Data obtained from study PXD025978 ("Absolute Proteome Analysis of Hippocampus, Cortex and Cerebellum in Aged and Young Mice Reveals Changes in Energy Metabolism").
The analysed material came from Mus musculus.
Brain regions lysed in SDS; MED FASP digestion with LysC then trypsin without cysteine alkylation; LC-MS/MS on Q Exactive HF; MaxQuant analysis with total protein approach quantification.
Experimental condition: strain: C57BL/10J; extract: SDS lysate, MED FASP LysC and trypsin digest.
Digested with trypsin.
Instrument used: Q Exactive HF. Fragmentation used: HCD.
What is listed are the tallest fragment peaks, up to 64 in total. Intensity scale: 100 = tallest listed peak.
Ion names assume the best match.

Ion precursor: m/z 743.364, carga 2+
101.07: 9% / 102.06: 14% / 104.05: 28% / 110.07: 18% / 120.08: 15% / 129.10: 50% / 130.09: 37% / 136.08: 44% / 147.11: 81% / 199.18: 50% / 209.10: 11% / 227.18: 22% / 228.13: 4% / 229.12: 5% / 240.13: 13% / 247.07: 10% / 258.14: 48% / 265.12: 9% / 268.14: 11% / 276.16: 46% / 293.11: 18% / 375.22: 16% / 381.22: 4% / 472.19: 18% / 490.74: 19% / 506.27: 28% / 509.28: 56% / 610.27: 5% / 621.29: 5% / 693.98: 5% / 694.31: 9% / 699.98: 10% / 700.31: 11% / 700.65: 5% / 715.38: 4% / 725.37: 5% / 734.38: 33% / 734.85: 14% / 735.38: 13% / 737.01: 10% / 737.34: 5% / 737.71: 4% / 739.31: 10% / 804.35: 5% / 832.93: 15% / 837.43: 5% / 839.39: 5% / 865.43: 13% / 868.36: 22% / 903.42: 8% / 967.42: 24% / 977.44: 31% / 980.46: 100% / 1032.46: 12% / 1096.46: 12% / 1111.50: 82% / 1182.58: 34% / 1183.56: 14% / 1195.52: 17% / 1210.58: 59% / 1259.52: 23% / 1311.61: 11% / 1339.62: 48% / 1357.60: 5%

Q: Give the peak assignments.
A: 147.11 [y1 +K]; 276.16 [y2 +E]; 375.22 [y3 +V]; 506.27 [y4 +M]; 621.29 [y5 +D]; 977.44 [y8 +PQM]; 268.14 [b2 +[-17.0265]-QR]; 381.22 [b3 +I]; 509.28 [b4 +Q]; 865.43 [b7 +PQM]; 980.46 [b8 +D]; 490.74 [b8^2]; 1111.50 [b9 +M]; 1210.58 [b10 +V]; 1339.62 [b11 +E]; 129.10 [y1-18]; 130.09 [y1-17]; 258.14 [y2-18]; 1182.58 [a10]; 1311.61 [a11]; 734.85 [precursor-17^2]; 229.12 [int VE]; 247.07 [int MD]; 472.19 [int PQMD]; 101.07 [imm(Q)]; 102.06 [imm(E)]; 104.05 [imm(M)]

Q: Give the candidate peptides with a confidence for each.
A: [-17.0265]-QRIQPQMDMVEK
How sure: almost certain
Apparently also in the isolation window: LIYEVEEM[+15.9949]GGMAK/2 at m/z 743.35, with 227.18 [b2]; 610.27 [y6]; 739.31 [y7]; 868.36 [y8]; 967.42 [y9]; 1096.46 [y10]; 1259.52 [y11]